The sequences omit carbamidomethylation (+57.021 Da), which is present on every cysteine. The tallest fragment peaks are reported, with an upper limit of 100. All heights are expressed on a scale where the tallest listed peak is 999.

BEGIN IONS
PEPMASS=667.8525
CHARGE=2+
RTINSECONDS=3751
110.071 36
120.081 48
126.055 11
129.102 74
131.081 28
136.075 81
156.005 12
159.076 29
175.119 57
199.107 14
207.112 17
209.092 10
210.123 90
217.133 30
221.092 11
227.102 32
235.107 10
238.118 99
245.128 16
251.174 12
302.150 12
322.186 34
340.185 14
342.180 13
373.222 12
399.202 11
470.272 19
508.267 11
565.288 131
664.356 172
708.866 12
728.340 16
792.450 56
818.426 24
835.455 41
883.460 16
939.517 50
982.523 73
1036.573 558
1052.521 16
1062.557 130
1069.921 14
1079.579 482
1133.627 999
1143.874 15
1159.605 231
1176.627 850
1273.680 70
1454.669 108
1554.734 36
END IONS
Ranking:
1. GTPPFK[Carbamyl]VGWFR: 90%
PTMs: carbamylation on K6 | Error: -2.0 ppm | Matched intensity: 51% | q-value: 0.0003 | Protein match: Titin (Ttn, A2ASS6) | Species: Mus musculus
Fragment annotation: y1 175.119 | y2 322.186 | y3 508.267 | y4 565.288 | y5 664.356 | y6 835.455 | y7 982.523 | y8 1079.579 | y9 1176.627 | b2 159.076 | y6-17 818.426 | y8-17 1062.557 | y9-17 1159.605 | b3-18 238.118 | a2 131.081 | TP internal 199.107 | PF-28 internal 217.133 | PF internal 245.128 | PPF internal 342.180 | immonium F 120.081

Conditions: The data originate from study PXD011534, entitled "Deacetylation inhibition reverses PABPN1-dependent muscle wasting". Sample organism: Mus musculus. Experimental condition: genotype: PABPN1 knockdown (shRNA); extract: acetyl-lysine peptide enrichment. enzyme=trypsin. Spectra were acquired on Q Exactive.